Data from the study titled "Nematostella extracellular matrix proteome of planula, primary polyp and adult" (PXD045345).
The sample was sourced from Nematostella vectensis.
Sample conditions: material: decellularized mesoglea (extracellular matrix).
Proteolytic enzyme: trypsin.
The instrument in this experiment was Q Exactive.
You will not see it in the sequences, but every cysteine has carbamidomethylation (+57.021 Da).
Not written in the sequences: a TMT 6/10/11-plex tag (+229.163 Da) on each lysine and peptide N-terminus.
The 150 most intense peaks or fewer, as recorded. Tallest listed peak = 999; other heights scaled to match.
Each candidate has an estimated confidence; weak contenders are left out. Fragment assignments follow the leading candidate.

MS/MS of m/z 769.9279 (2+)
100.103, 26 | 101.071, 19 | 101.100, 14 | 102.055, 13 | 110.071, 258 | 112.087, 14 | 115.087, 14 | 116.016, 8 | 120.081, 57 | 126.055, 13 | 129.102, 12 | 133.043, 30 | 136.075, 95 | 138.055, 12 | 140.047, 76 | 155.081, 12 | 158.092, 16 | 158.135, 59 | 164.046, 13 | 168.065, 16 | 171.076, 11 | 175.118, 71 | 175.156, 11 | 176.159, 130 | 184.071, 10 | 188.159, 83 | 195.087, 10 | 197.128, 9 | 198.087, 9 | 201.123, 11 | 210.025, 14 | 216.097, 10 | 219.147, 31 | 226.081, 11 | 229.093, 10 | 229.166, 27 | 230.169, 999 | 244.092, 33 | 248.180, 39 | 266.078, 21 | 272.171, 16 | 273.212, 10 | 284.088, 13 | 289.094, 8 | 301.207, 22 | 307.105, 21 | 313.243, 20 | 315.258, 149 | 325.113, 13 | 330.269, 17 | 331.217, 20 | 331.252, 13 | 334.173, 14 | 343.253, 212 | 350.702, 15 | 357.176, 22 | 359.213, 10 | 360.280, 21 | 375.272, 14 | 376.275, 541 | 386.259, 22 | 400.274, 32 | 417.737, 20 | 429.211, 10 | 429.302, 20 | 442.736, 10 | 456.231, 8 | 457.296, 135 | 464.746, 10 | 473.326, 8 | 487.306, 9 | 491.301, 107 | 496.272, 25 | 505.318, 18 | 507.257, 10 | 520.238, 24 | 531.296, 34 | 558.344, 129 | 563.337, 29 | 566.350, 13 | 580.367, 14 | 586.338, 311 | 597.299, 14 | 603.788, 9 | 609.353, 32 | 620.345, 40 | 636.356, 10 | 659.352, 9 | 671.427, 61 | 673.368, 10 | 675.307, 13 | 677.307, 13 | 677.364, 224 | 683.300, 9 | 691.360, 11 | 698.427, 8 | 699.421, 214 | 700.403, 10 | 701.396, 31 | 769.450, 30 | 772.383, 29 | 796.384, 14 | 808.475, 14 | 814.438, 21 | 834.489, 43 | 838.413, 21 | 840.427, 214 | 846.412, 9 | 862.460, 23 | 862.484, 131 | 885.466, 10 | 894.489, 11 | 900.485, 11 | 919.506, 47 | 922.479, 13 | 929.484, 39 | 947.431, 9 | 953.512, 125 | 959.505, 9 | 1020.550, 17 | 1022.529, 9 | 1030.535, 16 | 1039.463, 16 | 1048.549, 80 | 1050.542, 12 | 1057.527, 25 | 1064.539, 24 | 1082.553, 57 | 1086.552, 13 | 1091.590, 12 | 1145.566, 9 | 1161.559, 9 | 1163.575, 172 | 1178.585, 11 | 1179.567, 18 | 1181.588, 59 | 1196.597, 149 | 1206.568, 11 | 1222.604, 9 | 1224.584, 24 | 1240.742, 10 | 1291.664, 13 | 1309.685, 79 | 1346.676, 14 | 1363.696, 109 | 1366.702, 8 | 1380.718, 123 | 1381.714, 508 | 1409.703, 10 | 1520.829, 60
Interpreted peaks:
- 376.275: y(1)+ +K
- 491.301: y(2)+ +D
- 620.345: y(3)+ +E
- 677.364: y(4)+ +G
- 840.427: y(5)+ +Y
- 953.512: y(6)+ +L
- 1082.553: y(7)+ +E
- 1196.597: y(8)+ +N
- 343.253: b(1)+ +L
- 457.296: b(2)+ +N
- 586.338: b(3)+ +E
- 699.421: b(4)+ +L
- 862.484: b(5)+ +Y
- 919.506: b(6)+ +G
- 1048.549: b(7)+ +E
- 1163.575: b(8)+ +D
- 659.352: y(4)-H2O+
- 1064.539: y(7)-H2O+
- 1178.585: y(8)-H2O+
- 1179.567: y(8)-NH3+
- 1030.535: b(7)-H2O+
- 1145.566: b(8)-H2O+
- 315.258: a(1)+
- 429.302: a(2)+
- 558.344: a(3)+
- 671.427: a(4)+
- 834.489: a(5)+
- 1020.550: a(7)+
- 216.097: NE-CO internal
- 226.081: NE-H2O internal
- 244.092: NE internal
- 334.173: LYG internal
- 357.176: NEL internal
- 520.238: NELY internal
- 102.055: imm. E
- 136.075: imm. Y
- 230.169: tag ion
Shortlist:
1. LNELYGEDK	99%
Modifications: only the fixed ones; Formula: C63[13C]8H113N13[15N]2O22; Mass error: +1.2 ppm; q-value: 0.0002; Source protein: NADP-dependent oxidoreductase domain-containing protein (NEMVEDRAFT_v1g166341, A7S4K0); Species: Nematostella vectensis